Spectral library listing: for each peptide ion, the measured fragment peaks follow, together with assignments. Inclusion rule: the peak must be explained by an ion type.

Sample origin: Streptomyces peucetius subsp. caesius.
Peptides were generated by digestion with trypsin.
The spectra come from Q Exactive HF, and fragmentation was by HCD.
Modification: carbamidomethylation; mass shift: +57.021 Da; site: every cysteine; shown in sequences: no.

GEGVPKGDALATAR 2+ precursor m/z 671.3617
112.087:5.0 imm. R-NH3
129.113:5.1 imm. R
158.092:5.7 y1-NH3
159.076:5.2 a2
175.119:45.0 y1
187.071:25.0 b2
226.156:27.1 internal PK
244.093:50.6 b3
315.166:30.2 a4
343.161:6.1 b4
398.205:5.1 internal PKGD
418.240:5.1 y4
451.757:14.5 y9(2+)
500.284:63.8 y10(2+)
531.325:4.3 y5
582.322:4.1 internal PKGDAL
602.361:20.7 y6
717.392:3.9 y7
774.411:43.3 y8
902.505:8.2 y9
999.557:100.0 y10
Conf.: high, 99%